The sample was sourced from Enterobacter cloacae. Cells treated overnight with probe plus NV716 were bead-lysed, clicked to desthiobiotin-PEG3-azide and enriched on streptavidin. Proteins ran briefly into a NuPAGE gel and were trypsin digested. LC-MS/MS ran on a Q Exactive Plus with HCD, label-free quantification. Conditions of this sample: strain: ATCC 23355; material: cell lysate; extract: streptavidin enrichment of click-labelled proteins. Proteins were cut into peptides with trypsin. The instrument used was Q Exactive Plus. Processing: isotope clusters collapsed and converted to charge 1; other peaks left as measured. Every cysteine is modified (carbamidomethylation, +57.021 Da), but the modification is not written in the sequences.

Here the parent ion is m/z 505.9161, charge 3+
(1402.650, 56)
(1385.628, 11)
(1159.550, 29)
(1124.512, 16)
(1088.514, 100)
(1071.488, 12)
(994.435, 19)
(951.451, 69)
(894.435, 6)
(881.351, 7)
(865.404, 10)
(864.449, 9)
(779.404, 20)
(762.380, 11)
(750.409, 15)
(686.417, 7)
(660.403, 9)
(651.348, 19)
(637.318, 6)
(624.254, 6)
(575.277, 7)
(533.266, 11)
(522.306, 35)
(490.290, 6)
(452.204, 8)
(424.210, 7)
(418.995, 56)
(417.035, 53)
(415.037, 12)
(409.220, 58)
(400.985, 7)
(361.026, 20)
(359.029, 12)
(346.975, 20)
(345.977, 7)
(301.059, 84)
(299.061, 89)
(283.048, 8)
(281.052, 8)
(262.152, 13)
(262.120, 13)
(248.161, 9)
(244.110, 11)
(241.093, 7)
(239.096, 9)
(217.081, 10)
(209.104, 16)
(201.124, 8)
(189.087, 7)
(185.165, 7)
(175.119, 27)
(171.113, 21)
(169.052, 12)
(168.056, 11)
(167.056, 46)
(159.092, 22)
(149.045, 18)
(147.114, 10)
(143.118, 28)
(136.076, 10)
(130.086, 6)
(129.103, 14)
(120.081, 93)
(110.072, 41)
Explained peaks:
* 175.119 = y1 +R
* 262.152 = y2 +S
* 409.220 = y3 +F
* 522.306 = y4 +I
* 651.348 = y5 +E
* 779.404 = y6 +Q
* 894.435 = y7 +D
* 951.451 = y8 +G
* 1088.514 = y9 +H
* 1159.550 = y10 +A
* 1402.650 = y12 +GW
* 171.113 = b2 +LG
* 865.404 = b8
* 994.435 = b9 +E
* 762.380 = y6-NH3
* 1071.488 = y9-NH3
* 1385.628 = y12-NH3
* 143.118 = a2
* 209.104 = AH internal
* 244.110 = GW internal
* 452.204 = GWAH internal
* 110.072 = immonium H
* 120.081 = immonium F
* 159.092 = immonium W
Candidate peptides:
- LGWAHGDQEIFSR (confidence 0.99)
PTMs: none
Molecular formula: C68H98N20O20
Theoretical neutral mass: 1514.7266 Da
Precursor mass error: -0.1 ppm
Share of listed intensity explained: 52%
Bond coverage: 12 of 12
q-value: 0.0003
Neutral mass: 1514.726 Da
Order not shown by the fragments: none